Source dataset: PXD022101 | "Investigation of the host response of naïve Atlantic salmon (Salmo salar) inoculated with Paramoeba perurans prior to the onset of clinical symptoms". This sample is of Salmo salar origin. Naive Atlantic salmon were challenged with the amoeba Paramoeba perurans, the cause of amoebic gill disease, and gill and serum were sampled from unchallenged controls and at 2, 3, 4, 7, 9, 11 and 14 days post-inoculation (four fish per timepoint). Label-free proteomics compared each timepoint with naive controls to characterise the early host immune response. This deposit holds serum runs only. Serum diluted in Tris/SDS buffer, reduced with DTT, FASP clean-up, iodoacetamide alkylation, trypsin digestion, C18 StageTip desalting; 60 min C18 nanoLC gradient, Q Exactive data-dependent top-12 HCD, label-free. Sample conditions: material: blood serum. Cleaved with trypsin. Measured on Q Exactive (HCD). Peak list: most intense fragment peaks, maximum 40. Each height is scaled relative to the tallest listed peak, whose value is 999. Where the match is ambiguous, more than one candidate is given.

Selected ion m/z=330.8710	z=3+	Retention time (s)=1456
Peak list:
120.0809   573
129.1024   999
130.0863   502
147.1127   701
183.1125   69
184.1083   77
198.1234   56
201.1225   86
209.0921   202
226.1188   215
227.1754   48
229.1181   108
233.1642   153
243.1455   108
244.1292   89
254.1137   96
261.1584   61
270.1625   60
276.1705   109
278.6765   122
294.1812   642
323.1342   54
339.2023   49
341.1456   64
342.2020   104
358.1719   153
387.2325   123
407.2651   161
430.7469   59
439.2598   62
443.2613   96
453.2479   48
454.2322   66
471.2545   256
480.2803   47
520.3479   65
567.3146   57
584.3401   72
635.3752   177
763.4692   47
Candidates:
1) LNKDILFK, probability 99%
Chemical formula: C47H79N11O12
Matched intensity: 83%
Bonds covered: 7 of 7
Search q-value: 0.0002
Protein: LOW QUALITY PROTEIN: complement C3 (LOC106586139, A0A1S3PMF1)
Protein's organism: Salmo salar
Neutral mass: 989.591 Da
Stretches of unproven order: none
Ions assigned: 129.10 [y1-H2O] | 147.11 [y1] | 294.18 [y2] | 120.08 [immonium F] | 130.09 [y1-NH3] | 471.25 [b4] | 635.38 [y5] | 407.27 [y3] | 233.16 [internal LF-CO] | 358.17 [internal NKD] | 276.17 [y2-H2O] | 243.15 [internal NK] | 229.12 [internal DI] | 342.20 [internal DIL] | 443.26 [a4] | 244.13 [internal KD] | 201.12 [internal DI-CO] | 584.34 [b5] | 454.23 [b4-NH3] | 520.35 [y4] | 439.26 [y7++] | 261.16 [internal LF] | 430.75 [y7-NH3++] | 567.31 [b5-NH3] | 339.20 [b3-NH3] | 227.18 [internal IL] | 453.25 [b4-H2O] | 763.47 [y6]